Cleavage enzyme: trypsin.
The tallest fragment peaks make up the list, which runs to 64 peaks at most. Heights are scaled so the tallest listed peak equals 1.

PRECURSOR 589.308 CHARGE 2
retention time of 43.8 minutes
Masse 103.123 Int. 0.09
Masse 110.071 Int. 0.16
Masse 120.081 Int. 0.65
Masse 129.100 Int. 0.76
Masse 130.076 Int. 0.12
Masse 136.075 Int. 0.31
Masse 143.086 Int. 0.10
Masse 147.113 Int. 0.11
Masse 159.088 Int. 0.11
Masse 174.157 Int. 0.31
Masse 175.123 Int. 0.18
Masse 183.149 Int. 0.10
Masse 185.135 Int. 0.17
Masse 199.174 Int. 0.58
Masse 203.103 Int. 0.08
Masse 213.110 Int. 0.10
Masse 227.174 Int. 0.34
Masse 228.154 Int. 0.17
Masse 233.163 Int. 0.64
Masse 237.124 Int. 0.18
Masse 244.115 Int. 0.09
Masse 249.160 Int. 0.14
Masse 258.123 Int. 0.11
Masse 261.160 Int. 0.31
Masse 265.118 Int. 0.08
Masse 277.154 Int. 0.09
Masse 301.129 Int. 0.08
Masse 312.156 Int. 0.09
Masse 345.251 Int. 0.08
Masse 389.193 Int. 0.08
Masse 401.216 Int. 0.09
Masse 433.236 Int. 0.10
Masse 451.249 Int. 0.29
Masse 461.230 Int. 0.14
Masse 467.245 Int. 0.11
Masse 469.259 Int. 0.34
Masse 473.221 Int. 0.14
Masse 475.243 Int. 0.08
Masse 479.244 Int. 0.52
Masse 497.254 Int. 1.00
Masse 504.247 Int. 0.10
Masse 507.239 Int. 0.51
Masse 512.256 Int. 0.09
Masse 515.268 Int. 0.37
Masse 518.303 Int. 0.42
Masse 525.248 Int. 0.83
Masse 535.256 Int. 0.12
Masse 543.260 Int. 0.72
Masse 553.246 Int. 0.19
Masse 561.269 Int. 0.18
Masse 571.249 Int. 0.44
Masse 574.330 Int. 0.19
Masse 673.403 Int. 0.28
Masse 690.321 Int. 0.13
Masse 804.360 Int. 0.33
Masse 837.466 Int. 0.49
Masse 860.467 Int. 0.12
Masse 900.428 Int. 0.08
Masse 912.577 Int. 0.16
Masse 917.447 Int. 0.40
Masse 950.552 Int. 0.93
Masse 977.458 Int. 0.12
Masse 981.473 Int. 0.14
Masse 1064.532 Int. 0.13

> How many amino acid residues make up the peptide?
Number of residues: 9.

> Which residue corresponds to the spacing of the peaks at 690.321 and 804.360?
Here the gap is 114.039, a match for asparagine (N) with its residue mass of 114.043.

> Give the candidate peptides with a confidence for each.
LFLNWNENK
Conf.: 90%
Lower-ranked matches: none found

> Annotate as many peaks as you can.
120.081 imm F, 233.163 a2, 917.447 b7, 804.360 y6, 261.160 b2, 690.321 y5, 1064.532 y8, 147.113 y1, 504.247 y4, 244.115 y4-NH3++, 900.428 b7-NH3

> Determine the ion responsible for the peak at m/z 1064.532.
m/z 1064.532 represents y8, namely the last 8 residues (FLNWNENK), charge 1+.